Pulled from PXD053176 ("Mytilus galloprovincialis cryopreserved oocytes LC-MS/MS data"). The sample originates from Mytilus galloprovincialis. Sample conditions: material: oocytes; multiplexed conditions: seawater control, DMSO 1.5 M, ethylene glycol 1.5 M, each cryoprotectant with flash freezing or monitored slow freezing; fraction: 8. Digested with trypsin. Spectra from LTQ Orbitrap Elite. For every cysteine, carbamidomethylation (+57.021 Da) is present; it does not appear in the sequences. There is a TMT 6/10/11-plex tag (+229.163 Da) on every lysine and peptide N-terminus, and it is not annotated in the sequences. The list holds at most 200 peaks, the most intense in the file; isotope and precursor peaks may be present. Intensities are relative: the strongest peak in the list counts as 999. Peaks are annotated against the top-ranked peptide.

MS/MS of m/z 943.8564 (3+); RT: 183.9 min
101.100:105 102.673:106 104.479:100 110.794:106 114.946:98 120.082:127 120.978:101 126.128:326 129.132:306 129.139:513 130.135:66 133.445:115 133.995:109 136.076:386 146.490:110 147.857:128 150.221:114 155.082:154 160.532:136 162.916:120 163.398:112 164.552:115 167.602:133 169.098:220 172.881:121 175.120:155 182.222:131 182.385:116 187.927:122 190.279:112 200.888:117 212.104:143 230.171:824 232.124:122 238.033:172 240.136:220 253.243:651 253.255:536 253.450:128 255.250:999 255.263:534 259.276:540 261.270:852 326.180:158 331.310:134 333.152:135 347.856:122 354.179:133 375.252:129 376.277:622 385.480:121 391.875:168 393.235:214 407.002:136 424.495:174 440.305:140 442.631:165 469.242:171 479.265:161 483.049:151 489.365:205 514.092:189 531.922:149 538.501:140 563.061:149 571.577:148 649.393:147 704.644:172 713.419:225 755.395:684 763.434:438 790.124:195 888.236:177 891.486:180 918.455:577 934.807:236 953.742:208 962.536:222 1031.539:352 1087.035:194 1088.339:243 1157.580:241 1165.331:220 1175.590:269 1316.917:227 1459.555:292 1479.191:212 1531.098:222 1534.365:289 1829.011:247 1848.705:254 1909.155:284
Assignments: 376.277 y1 | 489.365 y2 | 649.393 y3 | 763.434 y4 | 891.486 y5 | 962.536 y6 | 755.395 b5 | 918.455 b6 | 1031.539 b7 | 1175.590 b9 | 1157.580 b9-H2O | 212.104 int. GGP | 240.136 int. PAA | 120.082 imm F | 136.076 imm Y | 230.171 cleaved tag | 126.128 reporter ion | 129.132 reporter ion | 129.139 reporter ion | 130.135 reporter ion
Peptide call: TYGGFYLGSIGGPAAILAQNCIK (90%)
Modified residues: only the fixed ones
Error: +6.1 ppm
Cleavages seen: 10 of 22
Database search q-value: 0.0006
Protein: fumarate hydratase (MGAL_10B058932, A0A8B6CSE8)
Location: 116-138